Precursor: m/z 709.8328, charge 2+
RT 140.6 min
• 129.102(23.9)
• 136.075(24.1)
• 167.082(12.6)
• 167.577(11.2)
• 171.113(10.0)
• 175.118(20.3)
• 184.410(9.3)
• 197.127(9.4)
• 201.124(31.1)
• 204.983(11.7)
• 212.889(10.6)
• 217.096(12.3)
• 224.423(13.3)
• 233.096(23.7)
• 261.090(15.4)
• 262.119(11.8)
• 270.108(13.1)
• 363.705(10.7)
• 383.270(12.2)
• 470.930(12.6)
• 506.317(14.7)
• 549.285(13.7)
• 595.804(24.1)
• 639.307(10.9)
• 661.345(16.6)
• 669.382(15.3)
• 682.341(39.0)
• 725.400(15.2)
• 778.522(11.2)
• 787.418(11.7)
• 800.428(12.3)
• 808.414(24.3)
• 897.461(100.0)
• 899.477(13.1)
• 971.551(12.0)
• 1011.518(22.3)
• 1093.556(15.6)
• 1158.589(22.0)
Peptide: EMFNPMYALFR
Confidence in the match: almost certain
Modifications: none
Formula: C66H95N15O16S2
Calculated monoisotopic mass: 1417.6523 Da
Error: -0.9 ppm
Cleavages seen: 7 of 10
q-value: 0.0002
From protein: E3 ubiquitin-protein ligase HUWE1 (HUWE1, Q7Z6Z7)
Protein positions: 4072-4082
Interpreted peaks: 136.08 imm Y; 175.12 y1; 233.10 a2; 261.09 b2; 506.32 y4; 669.38 y5; 800.43 y6; 897.46 y7; 1011.52 y8; 1158.59 y9

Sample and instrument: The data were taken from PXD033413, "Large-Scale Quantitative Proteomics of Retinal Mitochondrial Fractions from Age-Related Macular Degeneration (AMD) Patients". The sample comes from Homo sapiens. Conditions of this sample: material: retinal pigment epithelium, organelle-enriched fraction; clinical group: early AMD (Minnesota Grading System stage 2). The digestion used trypsin. MS used: Orbitrap Fusion Lumos.